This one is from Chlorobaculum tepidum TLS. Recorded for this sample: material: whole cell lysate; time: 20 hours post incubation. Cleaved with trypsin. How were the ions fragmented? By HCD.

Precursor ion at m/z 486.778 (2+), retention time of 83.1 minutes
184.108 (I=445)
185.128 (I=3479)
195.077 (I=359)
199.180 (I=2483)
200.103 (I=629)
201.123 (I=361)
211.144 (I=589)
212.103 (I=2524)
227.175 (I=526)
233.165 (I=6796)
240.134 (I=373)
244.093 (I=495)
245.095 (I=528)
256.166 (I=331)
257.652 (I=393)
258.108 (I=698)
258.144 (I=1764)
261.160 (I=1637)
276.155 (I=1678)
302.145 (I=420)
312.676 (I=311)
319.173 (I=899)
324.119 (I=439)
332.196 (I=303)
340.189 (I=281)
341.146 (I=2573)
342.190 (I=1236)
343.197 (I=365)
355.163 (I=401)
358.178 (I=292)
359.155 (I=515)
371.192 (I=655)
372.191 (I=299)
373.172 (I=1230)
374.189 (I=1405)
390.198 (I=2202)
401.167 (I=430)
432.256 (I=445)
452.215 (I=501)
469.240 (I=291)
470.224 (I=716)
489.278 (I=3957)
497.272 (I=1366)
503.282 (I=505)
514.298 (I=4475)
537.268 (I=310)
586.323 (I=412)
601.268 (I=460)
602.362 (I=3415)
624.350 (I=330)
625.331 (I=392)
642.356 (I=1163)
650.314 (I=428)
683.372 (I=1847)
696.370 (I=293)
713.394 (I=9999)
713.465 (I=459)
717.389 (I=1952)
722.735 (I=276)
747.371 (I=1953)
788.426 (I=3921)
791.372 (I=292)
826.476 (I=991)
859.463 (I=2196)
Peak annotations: b2 = 185.128; int GIS-H2O = 240.134; b3 = 256.166; int AAD = 258.108; int GIS = 258.144; y3-NH3 = 302.145; y3 = 319.173; a4 = 343.197; b4 = 371.192; y4 = 432.256; y5 = 489.278; y6 = 602.362; y7 = 717.389; y8 = 788.426; y9 = 859.463
Putative peptide: LAADLGISGR (prob. 0.99)
Modifications: none
Molecular formula: C41H73N13O14
Explained intensity: 30%
Cleavages seen: 7 of 9
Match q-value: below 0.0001
Species: Chlorobaculum tepidum
Likely interfering peptide: FIAQPLER [z=2] - b2 = 261.160; b3 = 332.196; y4 = 514.298; y5 = 642.356; y6 = 713.394; y7 = 826.476